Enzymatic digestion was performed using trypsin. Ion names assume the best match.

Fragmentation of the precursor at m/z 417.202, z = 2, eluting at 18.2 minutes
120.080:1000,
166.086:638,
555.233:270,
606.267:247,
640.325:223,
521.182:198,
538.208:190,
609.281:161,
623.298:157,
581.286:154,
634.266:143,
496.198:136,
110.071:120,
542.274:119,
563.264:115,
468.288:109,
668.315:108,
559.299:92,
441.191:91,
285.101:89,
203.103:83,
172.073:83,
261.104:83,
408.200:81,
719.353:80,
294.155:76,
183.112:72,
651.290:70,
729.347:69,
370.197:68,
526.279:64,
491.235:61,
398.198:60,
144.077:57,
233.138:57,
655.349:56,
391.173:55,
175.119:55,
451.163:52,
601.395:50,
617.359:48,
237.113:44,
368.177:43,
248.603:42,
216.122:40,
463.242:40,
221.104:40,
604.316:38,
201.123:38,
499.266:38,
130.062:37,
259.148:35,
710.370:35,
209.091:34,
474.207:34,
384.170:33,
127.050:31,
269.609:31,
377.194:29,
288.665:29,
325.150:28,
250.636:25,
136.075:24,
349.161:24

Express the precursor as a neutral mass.
Applying (m/z − 1.00728) × 2 yields 832.389 Da.

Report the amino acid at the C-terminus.
That is phenylalanine (F).

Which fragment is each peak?
166.086 → y1+
563.264 → y4+
719.353 → y6+
172.073 → b2+
408.200 → b4+
555.233 → b5+
668.315 → b6+
499.266 → y4-CH4SO+
391.173 → b4-NH3+
491.235 → b5-CH4SO+
538.208 → b5-NH3+
269.609 → b5-NH3++
604.316 → b6-CH4SO+
651.290 → b6-NH3+
144.077 → a2+
640.325 → a6+
285.101 → int HM(ox)
294.155 → int GVH
384.170 → int VHM(ox)
441.191 → int GVHM(ox)
110.071 → H immonium
120.080 → F immonium

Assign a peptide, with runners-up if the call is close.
{"NGVHM(ox)IF": "99%"}

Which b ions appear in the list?
b2, b4, b5 and b6.